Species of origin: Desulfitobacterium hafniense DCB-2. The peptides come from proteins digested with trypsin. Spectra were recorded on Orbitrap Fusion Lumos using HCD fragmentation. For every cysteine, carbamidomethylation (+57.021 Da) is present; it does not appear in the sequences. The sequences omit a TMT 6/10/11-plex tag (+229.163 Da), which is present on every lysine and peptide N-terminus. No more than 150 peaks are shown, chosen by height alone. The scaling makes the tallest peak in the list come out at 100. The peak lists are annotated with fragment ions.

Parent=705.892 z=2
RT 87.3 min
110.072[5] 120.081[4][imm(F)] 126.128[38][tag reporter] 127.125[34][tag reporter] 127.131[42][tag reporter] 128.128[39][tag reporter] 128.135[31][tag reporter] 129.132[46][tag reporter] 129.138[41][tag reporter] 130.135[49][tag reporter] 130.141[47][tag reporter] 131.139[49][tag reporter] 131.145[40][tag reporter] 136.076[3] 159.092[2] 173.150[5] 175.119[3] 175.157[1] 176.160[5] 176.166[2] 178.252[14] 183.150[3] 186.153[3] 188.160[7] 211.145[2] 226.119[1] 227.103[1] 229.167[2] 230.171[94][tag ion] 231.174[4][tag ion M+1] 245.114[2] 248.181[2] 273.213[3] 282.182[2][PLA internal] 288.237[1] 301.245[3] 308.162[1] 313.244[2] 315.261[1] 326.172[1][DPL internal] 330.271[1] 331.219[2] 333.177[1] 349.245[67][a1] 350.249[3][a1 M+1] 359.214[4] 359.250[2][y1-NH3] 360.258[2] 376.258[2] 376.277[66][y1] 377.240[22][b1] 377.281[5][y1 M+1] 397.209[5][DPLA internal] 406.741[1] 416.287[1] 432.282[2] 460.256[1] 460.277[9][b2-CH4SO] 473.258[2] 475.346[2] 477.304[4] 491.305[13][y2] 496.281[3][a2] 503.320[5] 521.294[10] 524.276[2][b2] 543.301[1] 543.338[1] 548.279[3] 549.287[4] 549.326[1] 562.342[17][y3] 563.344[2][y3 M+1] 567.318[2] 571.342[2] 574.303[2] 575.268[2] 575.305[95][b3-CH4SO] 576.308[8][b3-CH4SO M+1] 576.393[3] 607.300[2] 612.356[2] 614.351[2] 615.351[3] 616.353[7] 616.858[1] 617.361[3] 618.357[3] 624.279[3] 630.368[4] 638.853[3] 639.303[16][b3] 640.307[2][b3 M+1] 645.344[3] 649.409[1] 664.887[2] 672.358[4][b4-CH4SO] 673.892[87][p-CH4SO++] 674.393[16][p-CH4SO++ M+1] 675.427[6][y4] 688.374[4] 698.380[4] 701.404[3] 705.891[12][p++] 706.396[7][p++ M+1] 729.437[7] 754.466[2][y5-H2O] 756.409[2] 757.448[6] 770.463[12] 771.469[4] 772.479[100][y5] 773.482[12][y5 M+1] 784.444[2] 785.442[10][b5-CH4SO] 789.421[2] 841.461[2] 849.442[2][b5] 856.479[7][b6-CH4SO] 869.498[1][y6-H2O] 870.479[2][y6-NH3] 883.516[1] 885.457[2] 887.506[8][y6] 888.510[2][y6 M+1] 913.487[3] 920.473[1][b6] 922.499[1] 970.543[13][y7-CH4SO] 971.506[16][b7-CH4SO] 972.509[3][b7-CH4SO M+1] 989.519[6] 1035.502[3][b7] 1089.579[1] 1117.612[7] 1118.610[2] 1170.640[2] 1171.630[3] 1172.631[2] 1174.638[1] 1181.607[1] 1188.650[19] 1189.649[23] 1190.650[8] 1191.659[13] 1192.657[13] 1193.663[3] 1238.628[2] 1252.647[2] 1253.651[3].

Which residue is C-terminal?
Lysine, K.

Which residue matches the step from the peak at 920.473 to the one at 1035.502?
gap=115.029; residue=aspartate (D); residue mass=115.027

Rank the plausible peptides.
FM(+15.99)DPLADK
Confidence: confident